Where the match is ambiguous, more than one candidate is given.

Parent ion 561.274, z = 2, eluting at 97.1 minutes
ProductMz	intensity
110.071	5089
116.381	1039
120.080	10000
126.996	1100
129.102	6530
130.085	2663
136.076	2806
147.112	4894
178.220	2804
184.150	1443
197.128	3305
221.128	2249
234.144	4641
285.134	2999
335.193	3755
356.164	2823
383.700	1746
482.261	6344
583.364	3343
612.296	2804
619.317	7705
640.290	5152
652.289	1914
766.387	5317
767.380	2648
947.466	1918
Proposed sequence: [Gln->pyro-Glu]-QLMFHFTSK
ID confidence: 0.99
Modifications: cyclisation to pyroglutamate on the N-terminus; Molecular formula: C53H76N12O13S; Calculated mass: 1120.5376 Da; Backbone bonds with an ion: 6 of 8; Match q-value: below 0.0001; Neutral mass: 1120.533 Da; Residues whose order the peaks leave open: Q1-M3
Fragment ions:
- 110.071: immonium H
- 120.080: immonium F
- 129.102: y_1-H2O
- 130.085: y_1-NH3
- 147.112: y_1
- 197.128: a_2
- 234.144: y_2
- 285.134: internal-FH
- 335.193: y_3
- 356.164: b_3
- 383.700: y_6²⁺
- 482.261: y_4
- 612.296: a_5
- 619.317: y_5
- 640.290: b_5
- 766.387: y_6

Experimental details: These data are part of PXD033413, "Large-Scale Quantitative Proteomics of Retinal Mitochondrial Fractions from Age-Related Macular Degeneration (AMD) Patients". Taxon: Homo sapiens. For digestion, trypsin was used. Acquisition instrument: Orbitrap Fusion Lumos.